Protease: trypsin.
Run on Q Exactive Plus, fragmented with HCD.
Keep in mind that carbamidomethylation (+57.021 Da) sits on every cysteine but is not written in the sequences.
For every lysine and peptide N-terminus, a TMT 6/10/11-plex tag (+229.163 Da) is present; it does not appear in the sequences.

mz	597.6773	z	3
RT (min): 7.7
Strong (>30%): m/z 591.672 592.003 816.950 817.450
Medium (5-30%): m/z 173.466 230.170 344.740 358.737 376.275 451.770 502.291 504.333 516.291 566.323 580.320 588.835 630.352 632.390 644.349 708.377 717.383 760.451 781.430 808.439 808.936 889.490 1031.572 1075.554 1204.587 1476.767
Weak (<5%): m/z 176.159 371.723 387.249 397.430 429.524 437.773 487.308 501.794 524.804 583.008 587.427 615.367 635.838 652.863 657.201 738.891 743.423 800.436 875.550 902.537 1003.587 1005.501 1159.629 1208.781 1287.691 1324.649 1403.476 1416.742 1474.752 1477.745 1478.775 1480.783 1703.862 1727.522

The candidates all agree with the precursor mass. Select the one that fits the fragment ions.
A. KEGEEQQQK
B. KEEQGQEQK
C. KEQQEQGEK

The answer is A.

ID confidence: 99%
Matched peaks: 592.003 -> parent-NH3 3+, 591.672 -> parent-H2O 3+, 580.320 -> b6 2+, 516.291 -> b5 2+, 644.349 -> b7 2+, 504.333 -> y2, 376.275 -> y1, 632.390 -> y3, 230.170 -> cleaved tag, 451.770 -> b4 2+, 708.377 -> b8 2+, 358.737 -> b2 2+, 760.451 -> y4, 889.490 -> y5, 1031.572 -> b5, 1075.554 -> y7, 1204.587 -> y8, 487.308 -> y2-NH3, 902.537 -> b4, 615.367 -> y3-NH3, 1159.629 -> b6, 743.423 -> y4-NH3, 387.249 -> b3 2+, 587.427 -> b1, 635.838 -> b7-NH3 2+, 1287.691 -> b7